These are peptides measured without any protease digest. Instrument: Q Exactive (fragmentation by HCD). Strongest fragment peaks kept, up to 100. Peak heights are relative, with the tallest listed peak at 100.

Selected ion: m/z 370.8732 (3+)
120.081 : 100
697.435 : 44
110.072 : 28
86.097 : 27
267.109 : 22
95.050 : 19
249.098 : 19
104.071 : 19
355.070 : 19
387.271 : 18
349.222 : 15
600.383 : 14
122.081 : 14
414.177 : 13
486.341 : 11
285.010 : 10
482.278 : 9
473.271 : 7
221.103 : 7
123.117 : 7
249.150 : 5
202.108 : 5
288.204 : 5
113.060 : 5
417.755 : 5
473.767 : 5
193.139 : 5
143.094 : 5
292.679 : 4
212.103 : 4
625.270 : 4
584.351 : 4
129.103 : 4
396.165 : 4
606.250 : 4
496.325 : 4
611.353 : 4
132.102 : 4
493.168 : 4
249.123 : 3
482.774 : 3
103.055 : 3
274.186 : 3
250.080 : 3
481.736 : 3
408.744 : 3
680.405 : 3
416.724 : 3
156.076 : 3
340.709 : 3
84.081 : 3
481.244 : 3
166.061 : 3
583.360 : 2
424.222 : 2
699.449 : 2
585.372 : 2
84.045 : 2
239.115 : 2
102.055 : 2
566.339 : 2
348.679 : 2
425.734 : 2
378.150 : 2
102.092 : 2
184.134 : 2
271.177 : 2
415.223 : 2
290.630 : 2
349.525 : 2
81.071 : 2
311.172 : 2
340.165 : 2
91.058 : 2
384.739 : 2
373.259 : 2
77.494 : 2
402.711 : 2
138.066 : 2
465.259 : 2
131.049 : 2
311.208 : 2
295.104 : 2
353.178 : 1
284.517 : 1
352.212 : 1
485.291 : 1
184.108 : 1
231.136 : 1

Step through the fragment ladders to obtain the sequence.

Precursor m/z 370.8732, charge 3+, neutral mass 1109.598 Da.

y series, C-terminal residue first, counted from water plus a proton (19.018):
y1 132.102: +113.084 = L/I
y2 288.204: +156.102 = R
y3 387.271: +99.067 = V
y4 486.341: +99.070 = V
y5 600.383: +114.042 = N
y6 697.435: +97.052 = P
The last y ion falls 413.17 short of MH+, which corresponds to an open gap

b-ion series, N-terminus onward, starting at 1.007 (a proton):
b? 414.177: +413.170 = an open gap
b? 625.270: +211.093 = tentatively N + P, order unknown

Combined: {413.170}PNVVRL. These steps give only the mass of each gap. Read L as L or I.

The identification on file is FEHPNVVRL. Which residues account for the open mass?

413.170 Da is FEH, whose residues add up to 413.170.
Calculated mass 1109.598 Da; observed 1109.598 Da.

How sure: almost certain
Peak annotations:
132.102	y1
288.204	y2
387.271	y3
486.341	y4
600.383	y5
697.435	y6
349.222	y6²⁺
417.755	y7²⁺
482.278	y8²⁺
414.177	b3
625.270	b5
271.177	y2-NH3
583.360	y5-NH3
680.405	y6-NH3
340.709	y6-NH3²⁺
473.271	y8-H2O²⁺
396.165	b3-H2O
249.123	a2
184.108	internal PN-CO
212.103	internal PN
239.115	internal EH-CO
249.098	internal EH-H2O
267.109	internal EH
311.172	internal PNV
566.339	internal PNVVR
84.045	Imm-E-H2O
86.097	Imm-L/I
102.055	Imm-E
110.072	Imm-H
120.081	Imm-F